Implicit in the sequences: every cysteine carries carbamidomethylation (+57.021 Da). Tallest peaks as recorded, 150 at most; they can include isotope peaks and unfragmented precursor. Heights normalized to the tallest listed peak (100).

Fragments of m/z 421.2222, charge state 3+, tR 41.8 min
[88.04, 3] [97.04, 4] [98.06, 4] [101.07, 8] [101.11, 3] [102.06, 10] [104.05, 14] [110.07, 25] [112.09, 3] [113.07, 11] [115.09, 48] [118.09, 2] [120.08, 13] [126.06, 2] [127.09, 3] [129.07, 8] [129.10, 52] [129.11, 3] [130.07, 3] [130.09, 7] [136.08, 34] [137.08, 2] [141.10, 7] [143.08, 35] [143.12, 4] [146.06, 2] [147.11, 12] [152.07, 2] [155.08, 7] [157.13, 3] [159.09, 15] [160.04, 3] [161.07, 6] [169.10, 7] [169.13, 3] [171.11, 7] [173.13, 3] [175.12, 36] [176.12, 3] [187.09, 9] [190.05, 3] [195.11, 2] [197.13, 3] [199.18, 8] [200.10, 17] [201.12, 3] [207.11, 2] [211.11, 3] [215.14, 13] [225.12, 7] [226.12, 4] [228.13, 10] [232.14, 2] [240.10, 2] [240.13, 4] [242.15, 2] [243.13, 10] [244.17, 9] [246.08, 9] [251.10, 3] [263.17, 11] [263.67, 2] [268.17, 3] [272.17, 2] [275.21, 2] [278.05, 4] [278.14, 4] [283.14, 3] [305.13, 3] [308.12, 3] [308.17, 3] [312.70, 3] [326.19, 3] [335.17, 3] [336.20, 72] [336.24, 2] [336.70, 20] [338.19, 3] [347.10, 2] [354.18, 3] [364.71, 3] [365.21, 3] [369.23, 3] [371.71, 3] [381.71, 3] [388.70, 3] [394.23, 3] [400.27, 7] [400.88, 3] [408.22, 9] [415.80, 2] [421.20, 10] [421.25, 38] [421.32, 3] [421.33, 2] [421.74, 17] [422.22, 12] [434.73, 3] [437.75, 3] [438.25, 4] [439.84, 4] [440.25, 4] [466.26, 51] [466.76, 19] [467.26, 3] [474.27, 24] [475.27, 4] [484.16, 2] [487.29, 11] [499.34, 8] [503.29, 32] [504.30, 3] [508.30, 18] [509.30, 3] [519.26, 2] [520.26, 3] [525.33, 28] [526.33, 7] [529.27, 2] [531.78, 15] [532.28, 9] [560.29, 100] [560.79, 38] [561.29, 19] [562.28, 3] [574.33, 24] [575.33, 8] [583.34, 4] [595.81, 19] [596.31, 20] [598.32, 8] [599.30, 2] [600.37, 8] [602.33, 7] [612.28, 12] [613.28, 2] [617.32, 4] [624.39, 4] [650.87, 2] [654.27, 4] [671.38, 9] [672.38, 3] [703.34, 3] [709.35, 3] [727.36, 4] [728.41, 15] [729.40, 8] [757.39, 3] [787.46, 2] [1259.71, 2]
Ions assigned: 104.05 is imm M; 112.09 is imm R-NH3; 115.09 is a2; 129.11 is imm R; 136.08 is imm Y; 137.08 is imm Y iso1; 143.08 is b2; 175.12 is y1; 176.12 is y1 iso1; 200.10 is b3; 263.17 is y4²⁺; 263.67 is y4²⁺ iso1; 308.12 is int GSY; 312.70 is y5²⁺; 394.23 is y6²⁺; 437.75 is y7²⁺; 466.26 is y8²⁺; 466.76 is y8²⁺ iso1; 467.26 is y8²⁺ iso2; 508.30 is y4-NH3; 525.33 is y4; 526.33 is y4 iso1; 531.78 is y9²⁺; 532.28 is y9²⁺ iso1; 560.29 is y10²⁺; 560.79 is y10²⁺ iso1; 561.29 is y10²⁺ iso2; 595.81 is y11²⁺; 596.31 is y11²⁺ iso1; 624.39 is y5; 787.46 is y6
Peptide candidates: {"AAGMGSYVPPRR": "99%"}
Formula: C54H88N18O15S
Calculated mass: 1260.6397 Da
Precursor mass error: +4.0 ppm
Organism: Homo sapiens
Neutral mass: 1260.645 Da
Stretches of unproven order: P9-R11

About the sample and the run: Sample species: Homo sapiens. Conditions of this sample: strain: HEK293T; material: cells. Enzymatic digestion was performed using trypsin. Fragmentation | HCD.